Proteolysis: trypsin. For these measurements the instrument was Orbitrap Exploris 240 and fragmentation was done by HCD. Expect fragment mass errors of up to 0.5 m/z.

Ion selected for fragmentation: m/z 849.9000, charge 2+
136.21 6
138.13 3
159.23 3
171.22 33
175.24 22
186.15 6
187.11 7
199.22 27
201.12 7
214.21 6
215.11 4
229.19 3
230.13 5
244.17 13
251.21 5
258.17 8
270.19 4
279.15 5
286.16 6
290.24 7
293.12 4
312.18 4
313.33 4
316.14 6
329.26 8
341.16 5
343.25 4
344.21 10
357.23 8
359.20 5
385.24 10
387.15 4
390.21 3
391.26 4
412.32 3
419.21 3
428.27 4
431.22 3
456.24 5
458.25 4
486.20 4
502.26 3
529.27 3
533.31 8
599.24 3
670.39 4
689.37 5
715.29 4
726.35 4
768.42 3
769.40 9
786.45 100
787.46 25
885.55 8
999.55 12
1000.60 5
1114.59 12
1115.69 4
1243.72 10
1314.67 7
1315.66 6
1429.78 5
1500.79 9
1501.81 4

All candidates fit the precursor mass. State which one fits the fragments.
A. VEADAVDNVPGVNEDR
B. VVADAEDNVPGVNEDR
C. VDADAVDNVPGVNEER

B (VVADAEDNVPGVNEDR). b and y ions matched to peaks: 11 for A, 18 for B and 3 for C.

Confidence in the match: 0.99
Labelled peaks:
ion	m/z
a2	171.22
y1	175.24
b2	199.22
b3	270.19
y2	290.24
a4	357.23
b4	385.24
y3	419.21
a5	428.27
b5	456.24
y4	533.31
y6	689.37
y13²⁺	715.29
y7-H2O	768.42
y7-NH3	769.40
y7	786.45
y7+i	787.46
y8	885.55
y9	999.55
y9+i	1000.60
y10	1114.59
y10+i	1115.69
y11	1243.72
y12	1314.67
y12+i	1315.66
y13	1429.78
y14	1500.79
y14+i	1501.81